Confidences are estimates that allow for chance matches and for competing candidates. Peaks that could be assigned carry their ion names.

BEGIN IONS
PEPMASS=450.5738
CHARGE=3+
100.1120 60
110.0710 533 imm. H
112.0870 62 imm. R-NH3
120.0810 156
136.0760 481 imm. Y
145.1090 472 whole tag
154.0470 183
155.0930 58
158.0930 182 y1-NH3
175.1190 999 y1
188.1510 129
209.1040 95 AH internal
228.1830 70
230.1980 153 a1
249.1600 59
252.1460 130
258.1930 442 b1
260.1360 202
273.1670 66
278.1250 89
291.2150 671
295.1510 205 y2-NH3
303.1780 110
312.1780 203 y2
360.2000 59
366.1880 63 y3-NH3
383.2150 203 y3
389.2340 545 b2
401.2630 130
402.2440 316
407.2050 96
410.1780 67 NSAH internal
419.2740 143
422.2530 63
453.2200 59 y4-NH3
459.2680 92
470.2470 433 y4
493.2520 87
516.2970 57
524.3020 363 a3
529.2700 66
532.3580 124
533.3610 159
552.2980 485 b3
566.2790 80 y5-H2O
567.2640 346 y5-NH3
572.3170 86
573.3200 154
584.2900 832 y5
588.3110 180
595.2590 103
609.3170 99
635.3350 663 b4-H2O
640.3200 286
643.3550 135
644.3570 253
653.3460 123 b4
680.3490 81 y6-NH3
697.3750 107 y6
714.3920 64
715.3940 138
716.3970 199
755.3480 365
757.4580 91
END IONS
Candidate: (+144.10)-LMYTINSAHR - secure
Mods: an iTRAQ 4-plex tag on the N-terminus
Molecular formula: C56[13C]3H96N17[15N]O16S
Calculated monoisotopic mass: 1348.7043 Da
Error: -3.5 ppm
Bonds covered: 9 of 9
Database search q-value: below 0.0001
Source protein: Cilia- and flagella-associated protein 52 (Cfap52, Q5F201)
Stretches of unproven order: none

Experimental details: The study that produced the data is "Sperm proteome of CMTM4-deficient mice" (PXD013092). The sample was obtained from Mus musculus. Recorded for this sample: material: sperm; itraq mix: Cmtm4 knockout and wild type. Enzymatic digestion was performed using trypsin. The instrument used was Q Exactive.